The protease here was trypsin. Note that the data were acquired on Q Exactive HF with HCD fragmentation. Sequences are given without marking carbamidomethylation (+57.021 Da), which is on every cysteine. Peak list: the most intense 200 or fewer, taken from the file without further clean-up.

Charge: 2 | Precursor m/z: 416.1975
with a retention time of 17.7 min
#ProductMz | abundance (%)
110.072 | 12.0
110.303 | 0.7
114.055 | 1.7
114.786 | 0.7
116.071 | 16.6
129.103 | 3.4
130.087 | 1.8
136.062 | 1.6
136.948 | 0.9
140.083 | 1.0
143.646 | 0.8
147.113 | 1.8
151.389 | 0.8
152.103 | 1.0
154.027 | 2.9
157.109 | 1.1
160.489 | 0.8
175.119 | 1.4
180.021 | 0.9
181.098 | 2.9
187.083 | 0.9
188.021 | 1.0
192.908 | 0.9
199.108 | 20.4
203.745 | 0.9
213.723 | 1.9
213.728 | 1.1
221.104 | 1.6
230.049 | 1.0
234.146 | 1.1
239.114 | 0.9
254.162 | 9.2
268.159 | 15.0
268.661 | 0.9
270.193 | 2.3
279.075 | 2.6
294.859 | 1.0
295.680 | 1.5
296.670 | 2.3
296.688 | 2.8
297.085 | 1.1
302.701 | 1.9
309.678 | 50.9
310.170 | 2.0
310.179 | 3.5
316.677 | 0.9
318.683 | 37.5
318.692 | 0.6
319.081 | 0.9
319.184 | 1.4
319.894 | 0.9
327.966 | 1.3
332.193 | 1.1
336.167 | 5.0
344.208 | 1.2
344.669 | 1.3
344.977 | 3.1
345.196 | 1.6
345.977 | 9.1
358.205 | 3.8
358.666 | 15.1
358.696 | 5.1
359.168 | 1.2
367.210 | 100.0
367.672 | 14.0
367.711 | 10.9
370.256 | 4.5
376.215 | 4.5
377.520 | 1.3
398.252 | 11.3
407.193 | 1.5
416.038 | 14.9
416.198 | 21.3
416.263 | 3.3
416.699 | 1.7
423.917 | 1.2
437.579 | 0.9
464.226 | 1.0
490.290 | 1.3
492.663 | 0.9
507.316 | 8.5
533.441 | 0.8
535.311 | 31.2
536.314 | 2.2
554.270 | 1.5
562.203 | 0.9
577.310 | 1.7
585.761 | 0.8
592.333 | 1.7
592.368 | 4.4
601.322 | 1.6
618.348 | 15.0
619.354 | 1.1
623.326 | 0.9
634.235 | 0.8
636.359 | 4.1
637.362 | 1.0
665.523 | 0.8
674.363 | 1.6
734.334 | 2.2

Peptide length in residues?
7 amino acid residues.

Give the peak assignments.
mz,ion
110.072,imm. H
116.071,y1
199.108,y2-H3PO4
268.159,b5 2+
268.661,b5 2+ iso1
270.193,b2
279.075,y2-H2O
297.085,y2
309.678,b6-H3PO4 2+
310.179,b6-H3PO4 2+ iso1
319.081,HT[+79.9663] internal
336.167,y3-H3PO4
358.666,b6 2+
359.168,b6 2+ iso1
367.210,p-H3PO4 2+
367.711,p-H3PO4 2+ iso1
370.256,a4
398.252,b4
407.193,p-H2O 2+
416.198,p 2+
416.699,p 2+ iso1
464.226,y5-H3PO4
507.316,a5
535.311,b5
536.314,b5 iso1
562.203,y5
577.310,y6-H3PO4
618.348,b6-H3PO4
619.354,b6-H3PO4 iso1

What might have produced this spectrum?
RLGAHT[+79.9663]P (confidence 99%)

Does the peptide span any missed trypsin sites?
1 missed: after R1.